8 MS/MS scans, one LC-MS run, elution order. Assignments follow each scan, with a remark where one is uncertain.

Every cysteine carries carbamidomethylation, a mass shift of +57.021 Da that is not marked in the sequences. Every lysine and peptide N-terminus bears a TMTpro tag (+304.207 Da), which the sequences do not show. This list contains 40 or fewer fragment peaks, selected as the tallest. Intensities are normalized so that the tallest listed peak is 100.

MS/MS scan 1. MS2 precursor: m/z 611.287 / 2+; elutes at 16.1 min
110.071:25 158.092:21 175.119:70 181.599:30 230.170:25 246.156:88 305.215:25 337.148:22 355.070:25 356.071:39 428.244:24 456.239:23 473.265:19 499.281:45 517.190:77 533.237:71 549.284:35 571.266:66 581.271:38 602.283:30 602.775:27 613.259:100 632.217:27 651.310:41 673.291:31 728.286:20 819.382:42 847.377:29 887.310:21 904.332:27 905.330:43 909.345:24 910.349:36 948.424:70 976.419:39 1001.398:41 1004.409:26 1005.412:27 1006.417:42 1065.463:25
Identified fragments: {"y1 +R": 175.119, "y2 +A": 246.156, "y5 +FEE": 651.310, "b1 +E[+21.9819]": 456.239, "b2 +D": 571.266, "b4 +FE": 847.377, "b5 +E": 976.419, "y1-NH3": 158.092, "a1": 428.244, "a4": 819.382, "a5": 948.424, "prec-H2O²⁺": 602.283, "prec-NH3²⁺": 602.775, "whole tag": 305.215}
Best hit: EDFEEAR with a sodium ion in place of a proton (+21.982 Da) (unlocalised) - 90%

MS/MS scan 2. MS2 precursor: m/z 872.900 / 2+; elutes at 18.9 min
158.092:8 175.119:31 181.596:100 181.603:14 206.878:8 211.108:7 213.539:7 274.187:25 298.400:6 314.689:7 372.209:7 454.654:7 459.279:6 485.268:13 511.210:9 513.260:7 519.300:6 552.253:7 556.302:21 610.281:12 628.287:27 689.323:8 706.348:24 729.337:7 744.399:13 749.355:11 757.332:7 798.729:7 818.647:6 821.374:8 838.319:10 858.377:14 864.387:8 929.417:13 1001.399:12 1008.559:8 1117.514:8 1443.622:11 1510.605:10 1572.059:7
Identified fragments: {"y1 +R": 175.119, "y2 +V": 274.187, "y6": 744.399, "y9 +EED": 1117.514, "b2 +GE[+21.9819]": 513.260, "b3 +D": 628.287, "b4 +E": 757.332, "b6 +ED": 1001.399, "y1-NH3": 158.092, "b3-H2O": 610.281, "a2": 485.268, "a4": 729.337, "prec-NH3²⁺": 864.387}
Best hit: GEDEEDNNLEVR and a sodium ion in place of a proton (+21.982 Da), position not fixed by the fragments - 90%

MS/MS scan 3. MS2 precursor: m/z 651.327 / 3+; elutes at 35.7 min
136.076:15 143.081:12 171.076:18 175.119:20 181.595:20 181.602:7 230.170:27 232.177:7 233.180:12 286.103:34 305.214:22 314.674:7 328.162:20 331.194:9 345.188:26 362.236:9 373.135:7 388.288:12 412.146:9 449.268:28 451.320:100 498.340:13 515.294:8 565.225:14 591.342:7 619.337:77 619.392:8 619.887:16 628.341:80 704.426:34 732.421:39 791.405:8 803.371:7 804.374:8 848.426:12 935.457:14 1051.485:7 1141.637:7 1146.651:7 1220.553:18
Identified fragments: {"y1 +R": 175.119, "y3 +P[+15.9949]G": 345.188, "y5 +GL": 515.294, "y6 +P[+15.9949]": 628.341, "y6²⁺": 314.674, "y7 +Y": 791.405, "y8 +G": 848.426, "y9 +S": 935.457, "y12 +P[+15.9949]GD": 1220.553, "b1 +G": 362.236, "b2 +S": 449.268, "b4 +P[+15.9949]G": 619.337, "b5 +I": 732.421, "y3-NH3": 328.162, "a4": 591.342, "a5": 704.426, "int. P[+15.9949]G-CO": 143.081, "int. P[+15.9949]G": 171.076, "int. P[+15.9949]GD": 286.103, "int. P[+15.9949]GDS": 373.135, "Imm-Y": 136.076, "whole tag": 305.214}
Best hit: GSP[+15.9949]GIP[+15.9949]GDSGYP[+15.9949]GLP[+15.9949]GR - 75% / another sequence or form - 25%

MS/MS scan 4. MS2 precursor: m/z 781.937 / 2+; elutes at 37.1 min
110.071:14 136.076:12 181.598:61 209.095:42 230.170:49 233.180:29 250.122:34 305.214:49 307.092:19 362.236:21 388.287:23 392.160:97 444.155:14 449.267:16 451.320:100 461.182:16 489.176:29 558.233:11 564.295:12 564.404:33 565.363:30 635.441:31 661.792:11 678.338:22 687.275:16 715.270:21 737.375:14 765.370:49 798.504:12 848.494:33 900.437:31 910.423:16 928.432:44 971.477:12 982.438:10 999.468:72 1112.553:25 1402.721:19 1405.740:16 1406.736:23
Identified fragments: {"y1 +K": 451.320, "y2 +I": 564.404, "y3 +A": 635.441, "y4 +Y": 798.504, "b1 +G": 362.236, "b2 +S": 449.267, "b3 +S[+27.9949]": 564.295, "b4 +N": 678.338, "b5 +S": 765.370, "b6 +Y": 928.432, "b7 +A": 999.468, "b8 +I": 1112.553, "b6-H2O": 910.423, "b7-NH3": 982.438, "a5": 737.375, "a6": 900.437, "a7": 971.477, "Imm-Y": 136.076, "whole tag": 305.214}
Best hit: GSS[+27.9949]NSYAIK - 85% / another sequence or form - 15%

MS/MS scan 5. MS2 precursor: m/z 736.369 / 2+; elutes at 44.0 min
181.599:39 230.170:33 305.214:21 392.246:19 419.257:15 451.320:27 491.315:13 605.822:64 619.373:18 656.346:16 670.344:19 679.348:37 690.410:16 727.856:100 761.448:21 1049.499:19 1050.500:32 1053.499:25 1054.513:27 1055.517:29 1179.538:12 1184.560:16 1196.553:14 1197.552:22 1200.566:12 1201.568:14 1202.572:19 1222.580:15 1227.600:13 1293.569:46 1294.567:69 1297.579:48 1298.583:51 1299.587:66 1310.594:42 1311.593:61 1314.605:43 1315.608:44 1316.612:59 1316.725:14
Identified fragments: no assignments
Best hit: not identified

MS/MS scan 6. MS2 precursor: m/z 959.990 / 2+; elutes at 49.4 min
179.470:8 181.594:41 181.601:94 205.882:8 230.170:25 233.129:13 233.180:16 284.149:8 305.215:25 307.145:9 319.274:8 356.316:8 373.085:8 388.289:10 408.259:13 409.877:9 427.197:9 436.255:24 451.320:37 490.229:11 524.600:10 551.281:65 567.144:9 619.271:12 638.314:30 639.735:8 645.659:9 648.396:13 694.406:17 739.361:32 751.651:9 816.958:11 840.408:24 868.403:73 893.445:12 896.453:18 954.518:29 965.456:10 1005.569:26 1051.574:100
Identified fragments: {"y1 +K": 451.320, "y3 +S[+27.9949]Q": 694.406, "y5 +PY": 954.518, "y6 +P": 1051.574, "b1 +M": 436.255, "b2 +D": 551.281, "b3 +S": 638.314, "b4 +T": 739.361, "b5 +E": 868.403, "b6 +P": 965.456, "a1": 408.259, "a5": 840.408, "whole tag": 305.215}
Best hit: MDSTEPPYS[+27.9949]QK - 90%

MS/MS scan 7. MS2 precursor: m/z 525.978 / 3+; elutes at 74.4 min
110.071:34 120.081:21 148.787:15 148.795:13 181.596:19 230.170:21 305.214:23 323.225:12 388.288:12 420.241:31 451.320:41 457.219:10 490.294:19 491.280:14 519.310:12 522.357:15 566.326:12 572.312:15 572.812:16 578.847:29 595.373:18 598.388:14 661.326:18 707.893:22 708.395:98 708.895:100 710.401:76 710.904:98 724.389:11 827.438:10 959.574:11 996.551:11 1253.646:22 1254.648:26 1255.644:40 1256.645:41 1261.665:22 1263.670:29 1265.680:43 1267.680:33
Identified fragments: {"y1 +K": 451.320, "y3 +SG": 595.373, "y8²⁺": 578.847, "b1 +D": 420.241, "b2 +V": 519.310, "whole tag": 305.214}
Best hit: DVIIVDSGK with a sodium ion in place of a proton (+21.982 Da) (unlocalised) - 30% / another sequence or form - 70%

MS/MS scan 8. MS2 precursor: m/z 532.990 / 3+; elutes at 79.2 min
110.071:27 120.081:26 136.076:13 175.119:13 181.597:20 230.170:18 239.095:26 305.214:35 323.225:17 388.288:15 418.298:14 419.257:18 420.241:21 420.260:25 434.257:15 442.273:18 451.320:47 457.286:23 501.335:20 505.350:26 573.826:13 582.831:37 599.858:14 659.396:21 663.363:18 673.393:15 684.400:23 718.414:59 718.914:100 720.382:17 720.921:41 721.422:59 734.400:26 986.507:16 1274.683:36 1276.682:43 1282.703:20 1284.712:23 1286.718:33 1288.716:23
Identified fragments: no assignments
Best hit: not identified

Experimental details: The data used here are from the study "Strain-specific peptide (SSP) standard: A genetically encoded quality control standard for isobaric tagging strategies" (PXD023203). Species of origin: Mus musculus. Sample details: material: liver; mixed channels: liver from 8 mouse strains (129S1/SvImJ, A/J, C57BL/6J, CAST/EiJ, NOD/ShiLtJ, NZO/HlLtJ, PWK/PhJ, WSB/EiJ). Proteolysis was carried out with trypsin. Fragmentation: HCD; instrument: Orbitrap Eclipse.